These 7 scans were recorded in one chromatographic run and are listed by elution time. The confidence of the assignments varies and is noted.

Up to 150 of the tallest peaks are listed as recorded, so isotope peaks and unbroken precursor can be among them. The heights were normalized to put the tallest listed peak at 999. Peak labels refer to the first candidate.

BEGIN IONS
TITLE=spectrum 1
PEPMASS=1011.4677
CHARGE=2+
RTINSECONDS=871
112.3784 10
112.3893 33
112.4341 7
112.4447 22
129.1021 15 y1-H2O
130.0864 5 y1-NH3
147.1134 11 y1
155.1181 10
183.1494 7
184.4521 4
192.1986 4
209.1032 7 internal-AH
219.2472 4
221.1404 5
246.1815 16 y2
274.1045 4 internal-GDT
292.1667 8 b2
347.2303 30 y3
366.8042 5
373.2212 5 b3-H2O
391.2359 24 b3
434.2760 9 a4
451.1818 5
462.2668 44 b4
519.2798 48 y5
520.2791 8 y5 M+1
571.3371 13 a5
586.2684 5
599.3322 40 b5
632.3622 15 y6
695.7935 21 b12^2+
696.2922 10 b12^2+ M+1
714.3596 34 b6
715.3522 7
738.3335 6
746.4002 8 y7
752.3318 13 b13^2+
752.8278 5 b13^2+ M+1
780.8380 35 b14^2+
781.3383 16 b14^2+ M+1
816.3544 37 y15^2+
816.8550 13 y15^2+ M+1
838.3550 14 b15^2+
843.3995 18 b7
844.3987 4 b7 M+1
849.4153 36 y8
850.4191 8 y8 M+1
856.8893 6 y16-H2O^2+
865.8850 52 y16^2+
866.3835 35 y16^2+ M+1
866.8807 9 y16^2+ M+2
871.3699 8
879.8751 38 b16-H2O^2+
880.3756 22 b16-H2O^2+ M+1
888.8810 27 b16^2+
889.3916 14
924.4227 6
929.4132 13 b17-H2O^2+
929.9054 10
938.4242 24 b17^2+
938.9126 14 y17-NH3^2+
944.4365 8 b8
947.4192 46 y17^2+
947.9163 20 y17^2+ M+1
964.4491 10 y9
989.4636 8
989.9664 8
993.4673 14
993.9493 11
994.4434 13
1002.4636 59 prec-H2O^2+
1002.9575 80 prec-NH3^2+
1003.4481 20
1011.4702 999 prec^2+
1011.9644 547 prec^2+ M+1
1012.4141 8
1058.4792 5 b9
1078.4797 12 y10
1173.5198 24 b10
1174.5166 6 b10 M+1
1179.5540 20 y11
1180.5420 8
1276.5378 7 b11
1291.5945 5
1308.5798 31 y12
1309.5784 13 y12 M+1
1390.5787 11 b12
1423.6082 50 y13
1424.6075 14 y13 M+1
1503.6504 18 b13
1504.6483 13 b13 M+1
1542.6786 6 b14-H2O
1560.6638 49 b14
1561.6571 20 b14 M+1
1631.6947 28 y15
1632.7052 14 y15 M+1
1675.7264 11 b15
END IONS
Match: KYVAHDETNDCNIGDTVK
Certainty: probable

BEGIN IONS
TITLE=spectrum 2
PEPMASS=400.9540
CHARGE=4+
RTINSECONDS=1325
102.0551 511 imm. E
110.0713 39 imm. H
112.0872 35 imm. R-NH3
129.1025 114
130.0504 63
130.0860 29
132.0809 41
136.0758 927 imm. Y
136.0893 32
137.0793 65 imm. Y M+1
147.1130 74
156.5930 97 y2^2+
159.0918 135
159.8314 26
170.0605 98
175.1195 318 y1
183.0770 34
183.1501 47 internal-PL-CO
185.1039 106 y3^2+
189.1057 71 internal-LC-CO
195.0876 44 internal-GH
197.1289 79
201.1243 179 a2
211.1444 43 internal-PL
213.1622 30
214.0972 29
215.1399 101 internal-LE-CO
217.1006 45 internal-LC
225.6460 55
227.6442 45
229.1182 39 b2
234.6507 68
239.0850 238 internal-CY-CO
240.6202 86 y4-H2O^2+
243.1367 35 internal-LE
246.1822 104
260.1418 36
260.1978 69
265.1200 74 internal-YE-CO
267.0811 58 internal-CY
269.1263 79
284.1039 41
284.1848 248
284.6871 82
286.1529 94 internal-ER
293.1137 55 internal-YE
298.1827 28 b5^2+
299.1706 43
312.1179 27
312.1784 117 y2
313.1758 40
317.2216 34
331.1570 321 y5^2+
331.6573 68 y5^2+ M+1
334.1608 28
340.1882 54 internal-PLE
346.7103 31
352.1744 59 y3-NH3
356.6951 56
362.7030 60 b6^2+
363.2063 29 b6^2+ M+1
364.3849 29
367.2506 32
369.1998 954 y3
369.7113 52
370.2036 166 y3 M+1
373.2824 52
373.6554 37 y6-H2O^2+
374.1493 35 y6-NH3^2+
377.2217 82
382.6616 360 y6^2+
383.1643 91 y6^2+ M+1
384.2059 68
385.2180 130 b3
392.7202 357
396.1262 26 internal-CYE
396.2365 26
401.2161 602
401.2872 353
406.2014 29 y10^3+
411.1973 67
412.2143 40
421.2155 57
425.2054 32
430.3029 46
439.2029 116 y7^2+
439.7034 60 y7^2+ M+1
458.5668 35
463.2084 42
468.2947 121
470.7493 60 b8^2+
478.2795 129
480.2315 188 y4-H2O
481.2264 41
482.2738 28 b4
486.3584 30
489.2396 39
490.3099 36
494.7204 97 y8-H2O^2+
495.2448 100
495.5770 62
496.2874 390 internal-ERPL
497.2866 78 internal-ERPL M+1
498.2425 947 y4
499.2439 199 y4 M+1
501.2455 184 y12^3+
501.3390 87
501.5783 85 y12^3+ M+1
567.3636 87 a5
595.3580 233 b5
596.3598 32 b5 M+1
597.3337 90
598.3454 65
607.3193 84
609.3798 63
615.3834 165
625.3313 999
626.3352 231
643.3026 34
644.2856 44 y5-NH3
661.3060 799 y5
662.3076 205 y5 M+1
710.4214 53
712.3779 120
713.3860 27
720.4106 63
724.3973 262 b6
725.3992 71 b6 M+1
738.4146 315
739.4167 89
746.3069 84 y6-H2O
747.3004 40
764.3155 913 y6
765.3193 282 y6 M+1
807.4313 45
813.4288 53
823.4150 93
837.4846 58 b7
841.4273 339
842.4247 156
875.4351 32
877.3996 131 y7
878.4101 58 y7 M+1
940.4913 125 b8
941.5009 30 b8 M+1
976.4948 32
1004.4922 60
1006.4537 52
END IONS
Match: VERPLELCYEGHR
Certainty: probable

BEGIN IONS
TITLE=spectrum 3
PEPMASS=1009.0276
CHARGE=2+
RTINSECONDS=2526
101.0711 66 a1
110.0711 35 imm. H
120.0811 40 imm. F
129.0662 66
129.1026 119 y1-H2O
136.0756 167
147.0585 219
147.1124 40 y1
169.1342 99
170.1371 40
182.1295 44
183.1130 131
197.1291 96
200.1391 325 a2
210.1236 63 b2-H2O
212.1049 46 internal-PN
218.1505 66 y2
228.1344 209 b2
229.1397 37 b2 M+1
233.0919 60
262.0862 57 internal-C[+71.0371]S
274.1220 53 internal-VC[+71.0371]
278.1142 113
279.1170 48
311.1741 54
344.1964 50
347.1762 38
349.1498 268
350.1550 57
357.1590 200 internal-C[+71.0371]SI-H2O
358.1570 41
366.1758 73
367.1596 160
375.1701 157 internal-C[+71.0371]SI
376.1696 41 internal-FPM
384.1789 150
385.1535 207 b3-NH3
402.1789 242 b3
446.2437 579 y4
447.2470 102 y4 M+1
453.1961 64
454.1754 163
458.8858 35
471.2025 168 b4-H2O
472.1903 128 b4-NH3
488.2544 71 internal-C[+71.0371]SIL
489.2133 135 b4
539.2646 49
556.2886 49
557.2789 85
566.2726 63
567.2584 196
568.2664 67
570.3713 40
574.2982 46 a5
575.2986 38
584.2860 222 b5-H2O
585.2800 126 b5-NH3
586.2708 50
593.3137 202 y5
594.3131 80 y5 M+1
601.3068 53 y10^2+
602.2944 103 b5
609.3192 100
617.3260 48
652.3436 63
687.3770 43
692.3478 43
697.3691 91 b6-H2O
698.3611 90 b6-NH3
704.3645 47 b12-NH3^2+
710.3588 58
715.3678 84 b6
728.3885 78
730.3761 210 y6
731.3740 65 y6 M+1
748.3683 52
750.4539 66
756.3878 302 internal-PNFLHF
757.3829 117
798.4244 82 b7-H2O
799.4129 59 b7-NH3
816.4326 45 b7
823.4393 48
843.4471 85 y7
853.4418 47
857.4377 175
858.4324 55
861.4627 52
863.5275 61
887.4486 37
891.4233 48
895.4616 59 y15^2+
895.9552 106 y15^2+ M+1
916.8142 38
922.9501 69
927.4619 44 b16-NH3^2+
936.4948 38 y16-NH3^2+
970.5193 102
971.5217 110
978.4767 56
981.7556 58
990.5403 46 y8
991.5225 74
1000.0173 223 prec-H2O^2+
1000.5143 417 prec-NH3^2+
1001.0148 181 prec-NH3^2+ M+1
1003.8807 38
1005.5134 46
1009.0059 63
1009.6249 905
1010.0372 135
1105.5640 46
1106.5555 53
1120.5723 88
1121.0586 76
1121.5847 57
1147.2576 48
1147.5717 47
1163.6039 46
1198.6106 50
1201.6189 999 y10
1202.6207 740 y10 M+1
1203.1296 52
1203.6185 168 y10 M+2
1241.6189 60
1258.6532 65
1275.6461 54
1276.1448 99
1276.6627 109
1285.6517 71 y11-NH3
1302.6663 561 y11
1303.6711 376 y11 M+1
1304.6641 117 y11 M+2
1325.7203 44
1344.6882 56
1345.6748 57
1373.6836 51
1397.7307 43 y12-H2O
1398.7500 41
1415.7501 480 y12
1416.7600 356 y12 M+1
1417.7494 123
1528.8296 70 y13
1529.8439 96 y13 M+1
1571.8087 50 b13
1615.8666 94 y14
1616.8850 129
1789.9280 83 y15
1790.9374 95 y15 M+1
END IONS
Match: QVC[+71.0371]SILTPNFLHFPMAK
Certainty: probable

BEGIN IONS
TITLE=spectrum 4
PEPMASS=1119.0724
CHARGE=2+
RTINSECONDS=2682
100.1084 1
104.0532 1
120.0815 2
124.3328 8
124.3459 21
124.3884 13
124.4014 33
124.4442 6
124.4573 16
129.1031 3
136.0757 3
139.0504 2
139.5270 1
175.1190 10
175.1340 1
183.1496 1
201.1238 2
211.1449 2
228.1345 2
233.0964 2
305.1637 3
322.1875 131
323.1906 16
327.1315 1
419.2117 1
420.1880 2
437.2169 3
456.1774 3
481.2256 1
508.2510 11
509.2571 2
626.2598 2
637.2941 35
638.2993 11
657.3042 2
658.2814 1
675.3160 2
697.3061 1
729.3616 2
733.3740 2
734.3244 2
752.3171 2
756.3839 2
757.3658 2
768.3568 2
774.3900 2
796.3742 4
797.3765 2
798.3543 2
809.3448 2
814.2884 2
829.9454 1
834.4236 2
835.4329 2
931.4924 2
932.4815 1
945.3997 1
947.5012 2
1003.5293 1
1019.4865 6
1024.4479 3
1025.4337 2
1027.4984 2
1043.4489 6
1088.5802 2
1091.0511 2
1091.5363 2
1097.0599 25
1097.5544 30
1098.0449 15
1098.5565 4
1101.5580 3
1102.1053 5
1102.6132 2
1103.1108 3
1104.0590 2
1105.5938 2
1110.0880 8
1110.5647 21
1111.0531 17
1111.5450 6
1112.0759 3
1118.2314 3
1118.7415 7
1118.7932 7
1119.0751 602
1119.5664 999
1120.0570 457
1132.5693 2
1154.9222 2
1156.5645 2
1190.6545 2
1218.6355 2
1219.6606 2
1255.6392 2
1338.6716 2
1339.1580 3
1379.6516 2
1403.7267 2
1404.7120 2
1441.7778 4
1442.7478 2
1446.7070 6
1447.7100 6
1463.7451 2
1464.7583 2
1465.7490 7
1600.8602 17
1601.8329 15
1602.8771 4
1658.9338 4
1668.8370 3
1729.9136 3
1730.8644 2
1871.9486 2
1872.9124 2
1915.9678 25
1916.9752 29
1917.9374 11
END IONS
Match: unassigned

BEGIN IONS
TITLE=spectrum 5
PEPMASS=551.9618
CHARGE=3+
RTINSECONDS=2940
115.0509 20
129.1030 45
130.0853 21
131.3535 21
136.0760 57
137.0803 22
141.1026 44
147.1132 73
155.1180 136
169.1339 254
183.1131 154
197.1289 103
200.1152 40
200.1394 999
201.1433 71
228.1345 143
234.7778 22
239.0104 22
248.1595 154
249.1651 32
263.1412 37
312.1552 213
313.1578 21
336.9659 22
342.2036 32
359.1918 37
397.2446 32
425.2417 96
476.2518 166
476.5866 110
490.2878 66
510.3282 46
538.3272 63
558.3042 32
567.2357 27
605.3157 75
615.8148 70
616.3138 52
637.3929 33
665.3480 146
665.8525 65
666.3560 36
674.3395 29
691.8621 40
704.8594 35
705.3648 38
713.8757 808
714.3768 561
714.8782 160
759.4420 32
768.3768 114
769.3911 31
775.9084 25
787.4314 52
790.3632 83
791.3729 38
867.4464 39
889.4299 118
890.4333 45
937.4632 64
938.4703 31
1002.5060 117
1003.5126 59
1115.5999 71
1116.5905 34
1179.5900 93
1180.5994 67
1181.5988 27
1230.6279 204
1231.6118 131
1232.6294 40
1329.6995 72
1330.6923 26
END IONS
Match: no confident match

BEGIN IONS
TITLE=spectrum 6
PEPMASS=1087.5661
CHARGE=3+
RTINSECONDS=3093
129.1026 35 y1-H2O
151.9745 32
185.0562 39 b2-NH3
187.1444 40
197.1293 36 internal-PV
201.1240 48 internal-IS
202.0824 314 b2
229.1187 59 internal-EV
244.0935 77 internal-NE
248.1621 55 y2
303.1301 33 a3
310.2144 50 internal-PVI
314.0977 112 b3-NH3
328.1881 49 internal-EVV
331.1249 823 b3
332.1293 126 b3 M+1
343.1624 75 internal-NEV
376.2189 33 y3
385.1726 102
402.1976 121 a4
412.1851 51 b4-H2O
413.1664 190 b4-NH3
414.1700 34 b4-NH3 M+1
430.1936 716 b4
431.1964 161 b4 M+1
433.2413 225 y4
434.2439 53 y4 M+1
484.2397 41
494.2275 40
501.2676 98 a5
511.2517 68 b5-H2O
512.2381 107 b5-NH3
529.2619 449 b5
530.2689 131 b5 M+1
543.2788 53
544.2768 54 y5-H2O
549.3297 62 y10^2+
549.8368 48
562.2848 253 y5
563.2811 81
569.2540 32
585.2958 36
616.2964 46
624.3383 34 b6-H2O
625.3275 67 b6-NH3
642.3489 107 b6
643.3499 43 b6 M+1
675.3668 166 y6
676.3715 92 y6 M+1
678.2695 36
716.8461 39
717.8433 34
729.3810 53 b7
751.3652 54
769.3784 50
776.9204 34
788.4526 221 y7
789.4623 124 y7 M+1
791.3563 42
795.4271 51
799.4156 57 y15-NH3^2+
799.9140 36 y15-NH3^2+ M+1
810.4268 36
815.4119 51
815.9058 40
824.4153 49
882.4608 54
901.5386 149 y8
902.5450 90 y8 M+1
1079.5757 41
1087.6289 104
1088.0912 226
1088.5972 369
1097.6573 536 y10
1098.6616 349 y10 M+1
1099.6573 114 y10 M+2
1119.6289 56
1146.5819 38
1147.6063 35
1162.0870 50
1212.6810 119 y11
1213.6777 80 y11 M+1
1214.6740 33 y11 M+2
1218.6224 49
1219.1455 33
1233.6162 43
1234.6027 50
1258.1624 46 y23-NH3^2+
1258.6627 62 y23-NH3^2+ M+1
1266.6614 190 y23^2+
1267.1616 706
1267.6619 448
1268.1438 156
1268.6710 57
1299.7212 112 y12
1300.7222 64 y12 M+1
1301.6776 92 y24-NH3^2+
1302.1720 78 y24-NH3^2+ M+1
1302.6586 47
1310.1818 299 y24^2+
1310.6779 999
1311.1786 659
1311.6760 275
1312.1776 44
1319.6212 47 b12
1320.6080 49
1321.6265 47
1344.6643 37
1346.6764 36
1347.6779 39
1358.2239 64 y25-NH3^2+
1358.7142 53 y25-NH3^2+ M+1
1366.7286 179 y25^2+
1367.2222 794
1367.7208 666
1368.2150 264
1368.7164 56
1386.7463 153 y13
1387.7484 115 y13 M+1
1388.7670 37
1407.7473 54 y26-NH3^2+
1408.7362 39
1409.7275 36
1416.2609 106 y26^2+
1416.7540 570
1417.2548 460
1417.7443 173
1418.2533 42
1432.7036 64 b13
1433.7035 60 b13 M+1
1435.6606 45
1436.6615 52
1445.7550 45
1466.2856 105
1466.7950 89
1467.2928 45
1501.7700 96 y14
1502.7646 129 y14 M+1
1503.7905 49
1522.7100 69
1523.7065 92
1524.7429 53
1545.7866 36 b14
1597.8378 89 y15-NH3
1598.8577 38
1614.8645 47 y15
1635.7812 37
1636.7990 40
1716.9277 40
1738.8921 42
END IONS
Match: SNEVVISPLNEDLITLDSSDPVILIEGQTK plus a sodium ion in place of a proton (+21.982 Da), site not determined
Certainty: probable

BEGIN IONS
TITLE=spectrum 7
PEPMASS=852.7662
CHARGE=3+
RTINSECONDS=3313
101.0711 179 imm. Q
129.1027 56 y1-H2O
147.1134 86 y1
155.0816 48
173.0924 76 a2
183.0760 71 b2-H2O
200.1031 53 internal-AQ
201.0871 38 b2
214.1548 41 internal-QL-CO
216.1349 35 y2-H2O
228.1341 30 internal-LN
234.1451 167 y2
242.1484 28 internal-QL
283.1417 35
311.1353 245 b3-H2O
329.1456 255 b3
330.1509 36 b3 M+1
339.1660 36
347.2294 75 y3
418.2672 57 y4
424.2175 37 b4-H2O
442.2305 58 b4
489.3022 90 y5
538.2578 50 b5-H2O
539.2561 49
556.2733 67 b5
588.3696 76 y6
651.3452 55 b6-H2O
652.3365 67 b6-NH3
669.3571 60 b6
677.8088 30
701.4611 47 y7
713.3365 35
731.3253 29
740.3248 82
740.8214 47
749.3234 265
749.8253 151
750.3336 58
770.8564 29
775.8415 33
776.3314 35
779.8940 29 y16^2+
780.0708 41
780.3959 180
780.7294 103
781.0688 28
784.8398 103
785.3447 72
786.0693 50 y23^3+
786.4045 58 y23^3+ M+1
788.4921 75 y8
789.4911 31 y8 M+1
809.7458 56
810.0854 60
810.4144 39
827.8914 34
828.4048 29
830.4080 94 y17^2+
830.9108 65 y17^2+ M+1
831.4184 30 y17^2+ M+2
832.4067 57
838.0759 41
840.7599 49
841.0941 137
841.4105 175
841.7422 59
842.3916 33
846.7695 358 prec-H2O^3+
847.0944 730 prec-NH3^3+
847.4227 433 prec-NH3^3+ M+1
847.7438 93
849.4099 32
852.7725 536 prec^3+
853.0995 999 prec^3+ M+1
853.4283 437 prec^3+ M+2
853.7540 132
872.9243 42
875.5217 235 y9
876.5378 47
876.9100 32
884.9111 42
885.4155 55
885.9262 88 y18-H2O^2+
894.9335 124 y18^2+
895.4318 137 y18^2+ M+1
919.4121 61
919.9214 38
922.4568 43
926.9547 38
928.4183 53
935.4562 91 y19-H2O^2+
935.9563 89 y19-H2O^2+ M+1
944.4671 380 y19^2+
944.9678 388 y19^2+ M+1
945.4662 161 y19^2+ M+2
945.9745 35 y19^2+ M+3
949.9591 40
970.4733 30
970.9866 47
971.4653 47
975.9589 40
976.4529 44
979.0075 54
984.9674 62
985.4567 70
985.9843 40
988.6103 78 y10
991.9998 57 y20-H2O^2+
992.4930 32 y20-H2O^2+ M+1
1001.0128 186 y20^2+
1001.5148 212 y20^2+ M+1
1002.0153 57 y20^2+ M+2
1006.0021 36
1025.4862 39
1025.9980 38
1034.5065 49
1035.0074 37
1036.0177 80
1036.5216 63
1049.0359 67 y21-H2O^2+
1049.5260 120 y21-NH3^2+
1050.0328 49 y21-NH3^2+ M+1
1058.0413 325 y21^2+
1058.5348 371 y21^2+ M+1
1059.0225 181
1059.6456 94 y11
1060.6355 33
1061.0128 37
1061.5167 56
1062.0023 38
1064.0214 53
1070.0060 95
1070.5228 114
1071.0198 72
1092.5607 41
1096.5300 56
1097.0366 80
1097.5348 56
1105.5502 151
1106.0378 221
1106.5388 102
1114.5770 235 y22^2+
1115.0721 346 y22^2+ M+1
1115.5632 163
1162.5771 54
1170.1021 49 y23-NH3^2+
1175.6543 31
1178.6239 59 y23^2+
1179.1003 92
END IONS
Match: EAQLNIVETASSTDALSSLVAALSK, carrying a potassium ion in place of a proton (+37.956 Da) at an undetermined site
Certainty: probable

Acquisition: Species in the dataset: Cellulophaga lytica and Pseudosulfitobacter pseudonitzschiae. Experimental condition: material: cells from agar colonies; medium: RMAR agar (1.2% agar). Cleavage enzyme: trypsin. Instrument used: Orbitrap Exploris 480. Fragmentation used: HCD.